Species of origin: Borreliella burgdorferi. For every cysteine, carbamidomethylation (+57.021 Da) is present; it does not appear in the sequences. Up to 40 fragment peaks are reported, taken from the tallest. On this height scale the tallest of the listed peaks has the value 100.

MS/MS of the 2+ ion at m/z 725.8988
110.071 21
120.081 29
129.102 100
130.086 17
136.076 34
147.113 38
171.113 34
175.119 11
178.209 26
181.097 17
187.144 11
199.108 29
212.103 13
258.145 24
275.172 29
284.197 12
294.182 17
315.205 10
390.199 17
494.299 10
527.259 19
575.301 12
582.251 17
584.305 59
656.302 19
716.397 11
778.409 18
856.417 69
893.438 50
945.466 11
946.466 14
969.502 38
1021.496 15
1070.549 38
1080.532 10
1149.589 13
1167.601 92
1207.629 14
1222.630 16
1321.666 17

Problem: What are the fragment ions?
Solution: {"y1": 147.11, "y2": 275.17, "y3": 390.20, "y4": 527.26, "y5": 656.30, "y7": 856.42, "y8": 969.50, "y9": 1070.55, "y10": 1167.60, "y10^2": 584.31, "b2": 171.11, "b3": 284.20, "y1-18": 129.10, "y1-17": 130.09, "y2-17": 258.15, "y10-18": 1149.59, "y10-18^2": 575.30, "internal PT-18": 181.10, "internal PT": 199.11, "H immonium": 110.07}

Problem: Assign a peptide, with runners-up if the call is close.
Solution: IGIPTISIEHN[+0.9840]QK
Probability correct: 0.98